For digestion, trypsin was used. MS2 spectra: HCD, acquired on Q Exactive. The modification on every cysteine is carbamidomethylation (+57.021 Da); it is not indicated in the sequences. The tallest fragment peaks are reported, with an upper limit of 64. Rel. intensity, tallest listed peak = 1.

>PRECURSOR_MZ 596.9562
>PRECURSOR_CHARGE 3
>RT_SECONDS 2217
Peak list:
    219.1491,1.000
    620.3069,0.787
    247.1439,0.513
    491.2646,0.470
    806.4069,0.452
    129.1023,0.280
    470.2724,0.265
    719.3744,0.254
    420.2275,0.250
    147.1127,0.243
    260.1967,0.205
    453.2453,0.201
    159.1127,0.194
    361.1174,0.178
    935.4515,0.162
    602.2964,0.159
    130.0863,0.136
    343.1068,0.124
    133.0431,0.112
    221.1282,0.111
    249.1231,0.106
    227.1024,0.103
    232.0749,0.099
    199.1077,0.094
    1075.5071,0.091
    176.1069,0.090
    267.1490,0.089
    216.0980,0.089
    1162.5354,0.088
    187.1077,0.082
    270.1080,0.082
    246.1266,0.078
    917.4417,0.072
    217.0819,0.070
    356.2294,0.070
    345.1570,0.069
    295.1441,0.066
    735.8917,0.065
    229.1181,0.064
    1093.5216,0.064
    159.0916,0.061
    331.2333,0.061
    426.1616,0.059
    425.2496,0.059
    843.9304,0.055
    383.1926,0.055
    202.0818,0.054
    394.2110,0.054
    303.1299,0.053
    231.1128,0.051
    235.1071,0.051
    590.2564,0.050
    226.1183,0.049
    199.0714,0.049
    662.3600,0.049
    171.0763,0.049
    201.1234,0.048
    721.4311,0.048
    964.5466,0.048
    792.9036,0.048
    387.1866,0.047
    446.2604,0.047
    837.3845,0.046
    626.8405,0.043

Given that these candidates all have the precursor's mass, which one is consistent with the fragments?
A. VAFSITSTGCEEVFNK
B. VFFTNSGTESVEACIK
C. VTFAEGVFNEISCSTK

B

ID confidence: 99%
Peak labels:
  147.1127 y1
  260.1967 y2
  420.2275 y3
  491.2646 y4
  620.3069 y5
  719.3744 y6
  806.4069 y7
  935.4515 y8
  1093.5216 y10
  247.1439 b2
  394.2110 b3
  129.1023 y1-H2O
  130.0863 y1-NH3
  602.2964 y5-H2O
  917.4417 y8-H2O
  1075.5071 y10-H2O
  1162.5354 y11-H2O
  837.3845 b8-NH3
  219.1491 a2
  159.1127 int(SV-CO)
  187.1077 int(SV)
  199.0714 int(ES-H2O)
  201.1234 int(VE-CO)
  202.0818 int(NS)
  216.0980 int(TN)
  217.0819 int(ES)
  221.1282 int(FT-CO)
  229.1181 int(VE)
  231.1128 int(FT-H2O)
  232.0749 int(AC)
  249.1231 int(FT)
  267.1490 int(FF-CO)
  295.1441 int(FF)
  303.1299 int(TNS)
  343.1068 int(EAC-H2O)
  345.1570 int(ACI)
  361.1174 int(EAC)
  387.1866 int(SVEA)
  133.0431 imm C(cam)